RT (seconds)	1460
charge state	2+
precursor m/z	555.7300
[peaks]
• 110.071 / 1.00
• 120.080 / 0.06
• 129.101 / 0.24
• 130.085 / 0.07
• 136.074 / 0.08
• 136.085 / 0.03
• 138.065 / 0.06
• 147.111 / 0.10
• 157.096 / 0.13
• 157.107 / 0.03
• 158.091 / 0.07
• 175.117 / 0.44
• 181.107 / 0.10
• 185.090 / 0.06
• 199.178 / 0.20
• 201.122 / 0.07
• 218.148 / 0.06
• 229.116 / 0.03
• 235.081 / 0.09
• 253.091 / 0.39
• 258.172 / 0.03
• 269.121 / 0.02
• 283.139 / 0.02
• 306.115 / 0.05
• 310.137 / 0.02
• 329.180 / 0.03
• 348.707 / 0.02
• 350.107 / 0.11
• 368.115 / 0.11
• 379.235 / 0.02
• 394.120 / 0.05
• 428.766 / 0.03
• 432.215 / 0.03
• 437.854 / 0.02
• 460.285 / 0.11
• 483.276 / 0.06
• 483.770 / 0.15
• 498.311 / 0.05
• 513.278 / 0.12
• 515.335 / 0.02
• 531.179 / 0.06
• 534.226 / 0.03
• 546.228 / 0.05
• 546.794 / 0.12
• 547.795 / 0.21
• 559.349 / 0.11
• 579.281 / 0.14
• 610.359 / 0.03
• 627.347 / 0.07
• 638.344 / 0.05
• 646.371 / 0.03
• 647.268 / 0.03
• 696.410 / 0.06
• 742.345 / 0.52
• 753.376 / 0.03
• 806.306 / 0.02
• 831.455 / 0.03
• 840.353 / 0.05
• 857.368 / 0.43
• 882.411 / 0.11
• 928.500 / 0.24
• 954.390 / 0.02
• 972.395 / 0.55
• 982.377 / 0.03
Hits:
1) HDDYFQER via the M+1 peak	0.85
Monoisotopic mass: 1108.4574 Da | Matched intensity: 58% | Backbone bonds with an ion: 7 of 7 | Protein match: Cleavage and polyadenylation specificity factor subunit 7 (CPSF7, Q8N684) | Protein's organism: Homo sapiens | Precursor neutral mass: 1109.445 Da (M+1 peak)
Assigned peaks: 110.07 = immonium H; 972.40 = y7; 742.35 = y5; 175.12 = y1; 857.37 = y6; 253.09 = b2; 579.28 = y4; 368.12 = b3; 350.11 = b3-H2O; 235.08 = b2-H2O; 136.07 = immonium Y; 158.09 = y1-NH3; 120.08 = immonium F; 531.18 = b4; 394.12 = internal-DDY; 546.23 = parent-H2O++; 840.35 = y6-NH3; 157.11 = y1-H2O; 432.22 = y3; 806.31 = b6; 954.39 = y7-H2O

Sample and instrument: This one is from Homo sapiens. Digested with trypsin. Fragmented by HCD.